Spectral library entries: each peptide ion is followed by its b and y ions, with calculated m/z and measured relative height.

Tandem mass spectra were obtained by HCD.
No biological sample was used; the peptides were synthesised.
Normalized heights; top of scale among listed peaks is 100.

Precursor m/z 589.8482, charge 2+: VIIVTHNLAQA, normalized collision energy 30
213.160,100 <b2>
961.583,55 <b9>
966.537,46 <y9>
218.114,32 <y2>
890.546,32 <b8>
777.462,25 <b7>
326.244,21 <b3>
853.453,18 <y8>
754.384,14 <y7>
289.151,8 <y3>
445.777,7 <b8^2+>
653.337,7 <y6>
389.235,6 <b7^2+>
481.295,4 <b9^2+>
663.419,4 <b6>
425.312,3 <b4>
402.235,2 <y4>
427.230,2 <y8^2+>
516.278,2 <y5>
526.360,2 <b5>
545.324,1 <b10^2+>
1089.641,1 <b10>

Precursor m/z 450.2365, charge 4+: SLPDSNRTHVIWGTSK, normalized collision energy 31
533.274,100 <y14^3+>
578.293,38 <y5>
750.881,36 <y13^2+>
147.113,30 <y1>
201.123,23 <b2>
693.368,23 <y12^2+>
691.377,22 <y6>
392.214,18 <y4>
234.145,13 <y2>
790.446,10 <y7>
462.581,6 <y12^3+>
504.746,5 <b9^2+>
335.193,4 <y3>
514.780,4 <y9^2+>
500.923,3 <y13^3+>
610.823,2 <b11^2+>
649.852,2 <y11^2+>

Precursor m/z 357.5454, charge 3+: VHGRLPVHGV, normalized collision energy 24
486.280,100 <y9^2+>
417.751,59 <y8^2+>
237.135,15 <b2>
175.108,12 <y2>
330.701,12 <b6^2+>
477.275,12 <b9^2+>
312.167,9 <y3>
448.764,9 <b8^2+>
759.462,9 <b7>
380.235,7 <b7^2+>
660.394,7 <b6>
118.086,4 <y1>
508.288,4 <y5>
225.632,1 <b4^2+>
282.174,1 <b5^2+>
834.494,1 <y8>

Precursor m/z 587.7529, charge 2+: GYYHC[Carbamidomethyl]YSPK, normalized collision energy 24
477.711,100 <y7^2+>
791.350,69 <y6>
244.166,48 <y2>
654.292,48 <y5>
931.340,45 <b7>
396.179,43 <y6^2+>
954.414,40 <y7>
521.214,19 <b4>
331.198,17 <y3>
221.092,15 <b2>
844.308,14 <b6>
559.242,12 <y8^2+>
681.245,12 <b5>
494.261,10 <y4>
384.155,9 <b3>
514.700,3 <b8^2+>
1028.393,1 <b8>

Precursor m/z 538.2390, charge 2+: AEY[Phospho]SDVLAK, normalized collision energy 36
218.150,100 <y2>
147.113,86 <y1>
331.234,74 <y3>
201.087,54 <b2>
875.391,52 <y7>
632.361,40 <y6>
430.302,35 <y4>
646.176,32 <b5>
444.117,27 <b3>
545.329,15 <y5>
745.244,13 <b6>
531.149,7 <b4>
1004.434,7 <y8>